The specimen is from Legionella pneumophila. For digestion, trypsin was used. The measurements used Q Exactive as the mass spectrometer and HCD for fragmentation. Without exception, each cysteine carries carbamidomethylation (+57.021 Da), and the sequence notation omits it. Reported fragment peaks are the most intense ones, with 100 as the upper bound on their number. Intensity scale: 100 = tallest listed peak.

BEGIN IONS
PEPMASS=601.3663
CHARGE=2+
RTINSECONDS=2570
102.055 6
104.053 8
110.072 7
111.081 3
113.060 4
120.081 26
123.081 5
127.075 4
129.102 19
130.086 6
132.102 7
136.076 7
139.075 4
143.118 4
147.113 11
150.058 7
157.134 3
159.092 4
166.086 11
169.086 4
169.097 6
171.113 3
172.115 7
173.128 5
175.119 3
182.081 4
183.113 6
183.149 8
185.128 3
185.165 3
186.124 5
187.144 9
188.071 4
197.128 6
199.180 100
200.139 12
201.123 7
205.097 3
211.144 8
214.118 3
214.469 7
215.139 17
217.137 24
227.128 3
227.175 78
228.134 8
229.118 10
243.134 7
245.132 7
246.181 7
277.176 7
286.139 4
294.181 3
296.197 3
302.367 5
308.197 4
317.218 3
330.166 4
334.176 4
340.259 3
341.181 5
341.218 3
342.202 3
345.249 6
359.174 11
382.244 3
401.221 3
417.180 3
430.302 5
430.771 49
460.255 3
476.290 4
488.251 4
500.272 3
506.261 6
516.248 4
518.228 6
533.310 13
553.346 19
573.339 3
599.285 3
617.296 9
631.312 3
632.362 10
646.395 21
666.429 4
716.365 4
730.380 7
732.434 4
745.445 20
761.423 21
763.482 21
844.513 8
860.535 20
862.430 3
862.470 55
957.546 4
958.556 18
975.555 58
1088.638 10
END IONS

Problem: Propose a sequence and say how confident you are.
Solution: ILITDLGMVVK (prob. 0.99)

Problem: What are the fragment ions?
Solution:
- M immonium, 104.053
- y_1-H2O, 129.102
- y_1-NH3, 130.086
- y_1, 147.113
- a_2, 199.180
- b_2, 227.175
- y_2, 246.181
- DLG internal, 286.139
- ITD internal, 330.166
- b_3, 340.259
- y_3, 345.249
- LGMV internal, 401.221
- DLGM internal, 417.180
- y_4, 476.290
- y_5, 533.310
- y_6, 646.395
- y_7, 761.423
- y_8, 862.470
- y_9-H2O, 957.546
- y_9, 975.555
- y_10, 1088.638

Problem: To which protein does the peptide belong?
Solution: Alpha-2-macroglobulin (NCTC12000_01797, A0A378K9B0), residues 576 to 586; it is shared, with other genes numbering 2.